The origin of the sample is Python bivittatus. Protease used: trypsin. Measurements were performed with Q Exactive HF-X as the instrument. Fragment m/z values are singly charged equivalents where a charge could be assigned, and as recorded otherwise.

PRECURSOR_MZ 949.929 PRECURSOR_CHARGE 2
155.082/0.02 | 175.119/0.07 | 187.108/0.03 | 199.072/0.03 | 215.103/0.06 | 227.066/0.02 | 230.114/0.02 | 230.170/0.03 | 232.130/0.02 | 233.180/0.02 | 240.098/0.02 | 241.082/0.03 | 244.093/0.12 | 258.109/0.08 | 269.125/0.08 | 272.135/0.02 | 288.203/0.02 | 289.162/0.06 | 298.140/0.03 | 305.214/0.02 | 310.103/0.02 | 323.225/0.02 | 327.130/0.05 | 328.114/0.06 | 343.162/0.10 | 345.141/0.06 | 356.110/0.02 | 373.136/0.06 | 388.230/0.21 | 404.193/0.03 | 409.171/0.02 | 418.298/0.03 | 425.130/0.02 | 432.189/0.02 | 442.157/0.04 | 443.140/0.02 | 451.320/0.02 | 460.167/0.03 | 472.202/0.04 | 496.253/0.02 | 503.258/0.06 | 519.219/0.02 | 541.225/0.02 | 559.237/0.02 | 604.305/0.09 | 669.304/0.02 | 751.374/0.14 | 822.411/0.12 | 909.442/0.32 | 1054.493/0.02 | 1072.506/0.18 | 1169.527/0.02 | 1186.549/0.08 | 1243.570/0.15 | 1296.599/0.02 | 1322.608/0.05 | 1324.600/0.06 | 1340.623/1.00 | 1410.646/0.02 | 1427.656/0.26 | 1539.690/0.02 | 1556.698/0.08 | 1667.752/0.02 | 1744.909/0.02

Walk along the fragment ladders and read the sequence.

The 2+ precursor ion, m/z 949.929, has neutral mass 1897.843 Da.

From a start of water plus a proton (19.018), the y ions read from the C-terminal end:
y1 175.119: +156.101 = R
y2 289.162: +114.043 = N
y3 388.230: +99.068 = V
y4 503.258: +115.028 = D
y5 604.305: +101.047 = T
y6 751.374: +147.069 = F
y7 822.411: +71.037 = A
y8 909.442: +87.031 = S
y9 1072.506: +163.064 = Y
y10 1186.549: +114.043 = N
y11 1243.570: +57.021 = G
y12 1340.623: +97.053 = P
y13 1427.656: +87.033 = S
y14 1556.698: +129.042 = E
Mass difference, last y ion to MH+: 342.15 = a stretch of undetermined residues

The b series goes from the N-terminus, and its starting value is a proton (1.007):
b2 215.103: +214.096 = possibly D + V (order not shown)
b3 343.162: +128.059 = Q
b4 472.202: +129.040 = E
b5 559.237: +87.035 = S

Result: <214.096>QESPGNYSAFTDVNR, incomplete where a mass is shown.

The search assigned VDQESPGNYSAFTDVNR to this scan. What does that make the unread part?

- VD: calculated 214.095, observed 214.096
Calculated mass 1897.844 Da; observed 1897.843 Da.

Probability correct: 0.99
What each peak is:
y12+: 1340.623
y8+: 909.442
y13+: 1427.656
y3+: 388.230
y9+: 1072.506
y11+: 1243.570
y6+: 751.374
int(DQ): 244.093
y7+: 822.411
b3+: 343.162
y5+: 604.305
y10+: 1186.549
int(QE): 258.109
y14+: 1556.698
int(PGN): 269.125
y1+: 175.119
b2+: 215.103
y4+: 503.258
y2+: 289.162
int(DQE): 373.136
int(QES): 345.141
y12-H2O+: 1322.608
int(QES-H2O): 327.130
b4+: 472.202
a2+: 187.108
int(DQES): 460.167
b5-H2O+: 541.225
b5+: 559.237
int(QE-H2O): 240.098
int(PG): 155.082
int(PGNYS): 519.219
y2-NH3+: 272.135
int(QE-CO): 230.114
int(PGNY): 432.189
y10-NH3+: 1169.527
y9-H2O+: 1054.493